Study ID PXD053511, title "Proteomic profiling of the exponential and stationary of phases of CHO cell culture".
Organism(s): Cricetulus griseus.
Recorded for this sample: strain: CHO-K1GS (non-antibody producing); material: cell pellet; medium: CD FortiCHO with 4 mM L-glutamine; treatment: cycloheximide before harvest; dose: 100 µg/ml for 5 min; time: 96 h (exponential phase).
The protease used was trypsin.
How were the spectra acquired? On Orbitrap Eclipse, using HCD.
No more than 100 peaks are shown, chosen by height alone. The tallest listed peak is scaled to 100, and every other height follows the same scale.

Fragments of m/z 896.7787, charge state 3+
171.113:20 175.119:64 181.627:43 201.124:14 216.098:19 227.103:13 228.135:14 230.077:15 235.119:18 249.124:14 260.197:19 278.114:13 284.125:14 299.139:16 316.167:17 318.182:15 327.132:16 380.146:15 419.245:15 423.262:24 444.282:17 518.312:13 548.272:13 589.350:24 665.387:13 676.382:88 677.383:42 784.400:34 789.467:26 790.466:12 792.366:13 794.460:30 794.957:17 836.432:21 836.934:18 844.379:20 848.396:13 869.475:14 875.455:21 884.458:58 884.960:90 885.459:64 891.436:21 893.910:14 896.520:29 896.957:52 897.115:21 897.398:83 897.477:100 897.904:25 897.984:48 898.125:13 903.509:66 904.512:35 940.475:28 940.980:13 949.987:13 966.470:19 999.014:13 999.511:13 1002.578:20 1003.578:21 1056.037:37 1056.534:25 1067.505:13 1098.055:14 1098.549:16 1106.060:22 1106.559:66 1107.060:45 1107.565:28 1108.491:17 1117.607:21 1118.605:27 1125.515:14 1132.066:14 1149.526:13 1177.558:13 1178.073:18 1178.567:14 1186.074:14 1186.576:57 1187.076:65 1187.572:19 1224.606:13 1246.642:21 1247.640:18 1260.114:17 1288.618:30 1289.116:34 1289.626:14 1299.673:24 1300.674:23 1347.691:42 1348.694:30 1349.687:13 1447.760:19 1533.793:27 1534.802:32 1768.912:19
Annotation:
y1 175.119
y3 419.245
y4 518.312
y5 589.350
y6 676.382
y7 789.467
y8 903.509
y9 1002.578
y10 1117.607
y11 1246.642
y12 1347.691
y14 1533.793
y16++ 884.458
y20++ 1106.060
y21++ 1186.074
b2 171.113
b3 318.182
b7 792.366
y16-H2O++ 875.455
y21-NH3++ 1177.558
y6 isotope 677.383
y7 isotope 790.466
y16++ isotope 884.960
y16++ 2nd isotope 885.459
y8 isotope 904.512
y9 isotope 1003.578
y10 isotope 1118.605
y11 isotope 1247.640
y12 isotope 1348.694
y12 2nd isotope 1349.687
y14 isotope 1534.802
Possible sequences: {"LGFC[+57.0215]TNVEPHSVTEDVNLSAVMLR": "99%"}
Modifications: carbamidomethylation on C4
Mass error: +3.5 ppm
Explained intensity: 37%
Cleavages seen: 17 of 23
From protein: Nuclear pore complex protein (Nup107, G3GY25)
Protein's organism: Cricetulus griseus
Order not shown by the fragments: L1-G2, T5-V7, P9-H10, S11-V12, M22-L23